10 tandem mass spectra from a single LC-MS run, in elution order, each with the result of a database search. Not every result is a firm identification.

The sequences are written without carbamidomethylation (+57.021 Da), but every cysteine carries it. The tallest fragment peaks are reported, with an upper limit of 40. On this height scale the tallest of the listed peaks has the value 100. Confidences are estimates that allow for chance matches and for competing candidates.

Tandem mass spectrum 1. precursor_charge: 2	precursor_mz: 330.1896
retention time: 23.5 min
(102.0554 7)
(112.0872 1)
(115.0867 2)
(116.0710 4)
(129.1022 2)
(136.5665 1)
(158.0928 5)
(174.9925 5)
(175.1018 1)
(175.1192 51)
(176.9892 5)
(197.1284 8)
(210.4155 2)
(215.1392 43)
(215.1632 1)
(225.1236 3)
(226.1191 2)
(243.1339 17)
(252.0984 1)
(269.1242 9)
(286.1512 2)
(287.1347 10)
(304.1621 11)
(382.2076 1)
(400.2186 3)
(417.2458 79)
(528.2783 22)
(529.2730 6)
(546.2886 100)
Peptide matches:
- LEAAGAK, probability 40%
Measured neutral mass: 658.365 Da
Ion assignments: immonium E = 102.0554 | y1-H2O = 129.1022 | a2 = 215.1392 | b2-H2O = 225.1236 | b2 = 243.1339 | y5-NH3 = 400.2186 | y5 = 417.2458 | y6-H2O = 528.2783 | y6 = 546.2886

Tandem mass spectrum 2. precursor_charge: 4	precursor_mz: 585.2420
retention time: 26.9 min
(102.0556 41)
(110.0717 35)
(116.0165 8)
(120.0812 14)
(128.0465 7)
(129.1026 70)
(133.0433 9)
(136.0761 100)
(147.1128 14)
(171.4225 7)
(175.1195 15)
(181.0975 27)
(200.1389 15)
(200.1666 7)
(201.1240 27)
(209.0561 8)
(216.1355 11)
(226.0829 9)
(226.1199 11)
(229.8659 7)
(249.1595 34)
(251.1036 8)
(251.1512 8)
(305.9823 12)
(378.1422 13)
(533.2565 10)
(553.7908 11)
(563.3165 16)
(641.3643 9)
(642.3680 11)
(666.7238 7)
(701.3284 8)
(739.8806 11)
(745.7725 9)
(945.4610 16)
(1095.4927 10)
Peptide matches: no peptide assigned
Measured neutral mass: 2336.939 Da

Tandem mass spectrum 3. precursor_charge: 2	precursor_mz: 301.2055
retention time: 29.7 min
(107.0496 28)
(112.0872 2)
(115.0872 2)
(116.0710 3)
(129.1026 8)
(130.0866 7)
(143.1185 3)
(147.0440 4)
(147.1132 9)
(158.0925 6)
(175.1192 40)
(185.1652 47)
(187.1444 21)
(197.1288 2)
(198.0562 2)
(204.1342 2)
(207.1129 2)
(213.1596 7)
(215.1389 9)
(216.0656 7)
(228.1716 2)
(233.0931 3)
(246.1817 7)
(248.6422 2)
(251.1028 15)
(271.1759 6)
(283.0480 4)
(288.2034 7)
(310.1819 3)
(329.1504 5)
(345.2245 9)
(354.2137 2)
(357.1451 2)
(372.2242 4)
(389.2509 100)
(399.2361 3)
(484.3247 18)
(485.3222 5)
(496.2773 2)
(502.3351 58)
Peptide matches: unknown
Measured neutral mass: 600.396 Da

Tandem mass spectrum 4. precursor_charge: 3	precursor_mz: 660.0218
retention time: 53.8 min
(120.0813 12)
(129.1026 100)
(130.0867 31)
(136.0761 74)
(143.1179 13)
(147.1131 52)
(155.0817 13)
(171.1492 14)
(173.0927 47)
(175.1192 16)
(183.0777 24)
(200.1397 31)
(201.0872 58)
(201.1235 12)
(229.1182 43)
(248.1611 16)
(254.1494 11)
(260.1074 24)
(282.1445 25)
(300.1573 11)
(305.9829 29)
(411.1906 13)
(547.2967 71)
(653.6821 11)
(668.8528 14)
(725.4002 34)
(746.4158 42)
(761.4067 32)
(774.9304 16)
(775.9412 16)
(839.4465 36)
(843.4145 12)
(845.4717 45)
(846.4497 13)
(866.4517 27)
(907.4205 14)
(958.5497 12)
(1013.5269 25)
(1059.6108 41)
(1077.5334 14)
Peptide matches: no peptide assigned
Measured neutral mass: 1977.044 Da

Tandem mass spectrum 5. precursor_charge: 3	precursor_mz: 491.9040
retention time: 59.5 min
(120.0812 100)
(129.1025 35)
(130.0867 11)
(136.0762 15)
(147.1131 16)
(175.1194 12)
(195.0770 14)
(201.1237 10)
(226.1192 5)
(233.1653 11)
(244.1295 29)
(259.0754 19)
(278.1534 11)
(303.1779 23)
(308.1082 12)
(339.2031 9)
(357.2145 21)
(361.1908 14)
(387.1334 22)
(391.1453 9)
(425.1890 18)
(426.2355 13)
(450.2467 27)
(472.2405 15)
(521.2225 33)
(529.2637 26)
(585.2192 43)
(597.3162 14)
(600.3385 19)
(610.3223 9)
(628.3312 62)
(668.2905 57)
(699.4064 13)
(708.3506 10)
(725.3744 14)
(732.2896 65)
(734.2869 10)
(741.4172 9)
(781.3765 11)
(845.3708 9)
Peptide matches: no confident match
Measured neutral mass: 1472.690 Da

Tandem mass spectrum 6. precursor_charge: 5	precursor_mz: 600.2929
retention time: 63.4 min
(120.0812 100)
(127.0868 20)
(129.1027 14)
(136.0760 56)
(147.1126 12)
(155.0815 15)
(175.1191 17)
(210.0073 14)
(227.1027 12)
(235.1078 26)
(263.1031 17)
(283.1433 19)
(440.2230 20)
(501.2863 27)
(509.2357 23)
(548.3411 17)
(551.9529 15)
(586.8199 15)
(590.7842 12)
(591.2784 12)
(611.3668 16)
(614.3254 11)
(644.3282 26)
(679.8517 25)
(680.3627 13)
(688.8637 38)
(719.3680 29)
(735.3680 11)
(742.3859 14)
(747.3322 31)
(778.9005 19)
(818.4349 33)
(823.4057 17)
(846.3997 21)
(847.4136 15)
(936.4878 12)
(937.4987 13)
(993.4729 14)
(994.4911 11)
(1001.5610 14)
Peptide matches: unassigned
Measured neutral mass: 2996.428 Da

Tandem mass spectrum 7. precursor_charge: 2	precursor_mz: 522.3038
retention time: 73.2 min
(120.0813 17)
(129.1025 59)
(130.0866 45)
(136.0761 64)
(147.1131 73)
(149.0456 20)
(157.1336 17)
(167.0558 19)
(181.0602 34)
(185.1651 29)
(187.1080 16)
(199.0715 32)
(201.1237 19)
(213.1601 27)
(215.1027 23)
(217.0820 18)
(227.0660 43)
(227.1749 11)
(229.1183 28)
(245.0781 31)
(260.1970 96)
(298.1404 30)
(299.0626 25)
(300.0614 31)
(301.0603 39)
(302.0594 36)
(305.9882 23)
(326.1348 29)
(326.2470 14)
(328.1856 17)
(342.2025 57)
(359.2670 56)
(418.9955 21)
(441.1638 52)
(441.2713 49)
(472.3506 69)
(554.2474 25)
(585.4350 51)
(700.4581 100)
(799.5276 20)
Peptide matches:
- EDVDILVLK, probability 99%
Mods: none | Formula: C47H82N10O16 | Calculated monoisotopic mass: 1042.5910 Da | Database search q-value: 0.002 | Measured neutral mass: 1042.593 Da
Ion assignments: y1-H2O = 129.1025 | y1-NH3 = 130.0866 | y1 = 147.1131 | LV-CO internal = 185.1651 | DV-CO internal = 187.1080 | DI-CO internal = 201.1237 | LV internal = 213.1601 | DV internal = 215.1027 | a2 = 217.0820 | b2-H2O = 227.0660 | IL internal = 227.1749 | DI internal = 229.1183 | b2 = 245.0781 | y2 = 260.1970 | b3-H2O = 326.1348 | ILV internal = 326.2470 | VDI internal = 328.1856 | DIL internal = 342.2025 | y3 = 359.2670 | b4-H2O = 441.1638 | VDIL internal = 441.2713 | y4 = 472.3506 | b5-H2O = 554.2474 | y5 = 585.4350 | y6 = 700.4581 | y7 = 799.5276

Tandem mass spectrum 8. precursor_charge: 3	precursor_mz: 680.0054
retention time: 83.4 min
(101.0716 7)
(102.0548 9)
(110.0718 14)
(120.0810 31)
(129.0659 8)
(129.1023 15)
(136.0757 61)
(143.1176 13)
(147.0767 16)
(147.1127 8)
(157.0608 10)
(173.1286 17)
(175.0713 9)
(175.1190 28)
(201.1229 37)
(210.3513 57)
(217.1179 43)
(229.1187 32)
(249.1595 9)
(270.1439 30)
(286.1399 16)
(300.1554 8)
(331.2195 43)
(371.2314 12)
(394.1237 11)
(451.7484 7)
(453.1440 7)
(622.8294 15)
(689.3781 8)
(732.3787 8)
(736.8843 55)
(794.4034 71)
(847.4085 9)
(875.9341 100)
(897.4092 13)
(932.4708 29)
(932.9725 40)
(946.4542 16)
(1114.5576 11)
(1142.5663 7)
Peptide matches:
- SSLYDDLIENEISLDRR, probability 90%
Mods: none | Formula: C86H140N24O33 | Calculated monoisotopic mass: 2037.0015 Da | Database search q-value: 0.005 | Measured neutral mass: 2036.994 Da
Ion assignments: immonium E = 102.0548 | immonium Y = 136.0757 | a2 = 147.0767 | b2-H2O = 157.0608 | SL-CO internal = 173.1286 | b2 = 175.0713 | y1 = 175.1190 | SL internal = 201.1229 | DL internal = 229.1187 | b3-H2O = 270.1439 | y2 = 331.2195 | YDD internal = 394.1237 | y10++ = 622.8294 | y12++ = 736.8843 | y13++ = 794.4034 | y14++ = 875.9341 | y9-NH3 = 1114.5576

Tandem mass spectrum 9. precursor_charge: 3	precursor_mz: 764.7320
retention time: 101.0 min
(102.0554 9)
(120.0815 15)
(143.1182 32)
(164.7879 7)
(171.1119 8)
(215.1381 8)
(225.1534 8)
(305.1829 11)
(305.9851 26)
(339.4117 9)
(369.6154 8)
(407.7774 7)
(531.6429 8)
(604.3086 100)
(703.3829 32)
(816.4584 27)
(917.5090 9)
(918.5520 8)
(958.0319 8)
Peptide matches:
- GIETSILAFVDNDTIVPMASAK, probability 90%
Mods: none | Formula: C101H166N24O34S | Calculated monoisotopic mass: 2291.1719 Da | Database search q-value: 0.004 | Measured neutral mass: 2291.174 Da
Ion assignments: immonium E = 102.0554 | immonium F = 120.0815 | a2 = 143.1182 | b2 = 171.1119 | TI internal = 215.1381 | y3 = 305.1829 | y6 = 604.3086 | y7 = 703.3829 | y8 = 816.4584 | y9 = 917.5090

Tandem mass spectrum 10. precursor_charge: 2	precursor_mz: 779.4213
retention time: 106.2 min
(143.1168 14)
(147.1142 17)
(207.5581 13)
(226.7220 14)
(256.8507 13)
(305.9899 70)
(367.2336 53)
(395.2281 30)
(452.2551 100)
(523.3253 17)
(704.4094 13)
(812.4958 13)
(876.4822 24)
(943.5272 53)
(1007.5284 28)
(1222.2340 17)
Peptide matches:
- (-17.03)-QIGLGVMGIADM(+15.99)LIK, probability 65%
- (-17.03)-QIGIGVMGIADM(+15.99)LIK, probability 15%
I/L variants: identical fragment masses.
Measured neutral mass: 1556.828 Da
Ion assignments for the first candidate: y1 = 147.1142 | a4 = 367.2336 | b4 = 395.2281 | b5 = 452.2551 | y8 = 876.4822 | y9-CH4SO = 943.5272 | y9 = 1007.5284

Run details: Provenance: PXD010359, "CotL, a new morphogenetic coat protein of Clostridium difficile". This one is from Clostridioides difficile 630. The sample: strain: 630; material: spores; extract: total spore proteins, urea 8 M. Protease: trypsin. Fragmentation was carried out by HCD, with Q Exactive HF as the instrument.